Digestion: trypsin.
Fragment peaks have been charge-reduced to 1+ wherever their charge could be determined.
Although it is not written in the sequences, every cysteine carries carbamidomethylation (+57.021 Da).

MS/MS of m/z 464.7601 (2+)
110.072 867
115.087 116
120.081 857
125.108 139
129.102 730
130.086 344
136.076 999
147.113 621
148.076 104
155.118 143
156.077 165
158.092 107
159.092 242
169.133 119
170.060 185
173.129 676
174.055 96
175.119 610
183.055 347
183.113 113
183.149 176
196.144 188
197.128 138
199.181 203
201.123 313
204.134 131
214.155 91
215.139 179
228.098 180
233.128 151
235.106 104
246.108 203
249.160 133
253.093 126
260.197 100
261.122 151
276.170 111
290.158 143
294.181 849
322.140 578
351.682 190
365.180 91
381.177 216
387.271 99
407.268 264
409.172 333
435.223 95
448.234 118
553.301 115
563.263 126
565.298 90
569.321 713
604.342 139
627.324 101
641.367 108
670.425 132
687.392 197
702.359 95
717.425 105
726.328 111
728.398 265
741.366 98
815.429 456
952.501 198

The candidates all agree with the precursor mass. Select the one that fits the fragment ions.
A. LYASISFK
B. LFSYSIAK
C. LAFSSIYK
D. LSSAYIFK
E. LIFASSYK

D

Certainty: 99%
Matched peaks:
120.081	imm(F)
129.102	y1-H2O
130.086	y1-NH3
136.076	imm(Y)
147.113	y1
173.129	a2
183.113	b2-H2O
201.123	b2
228.098	int SSA-H2O
246.108	int SSA
276.170	y2-H2O
294.181	y2
322.140	int SAY
407.268	y3
409.172	int SSAY
435.223	int SAYI
553.301	y4-NH3
641.367	y5
728.398	y6
815.429	y7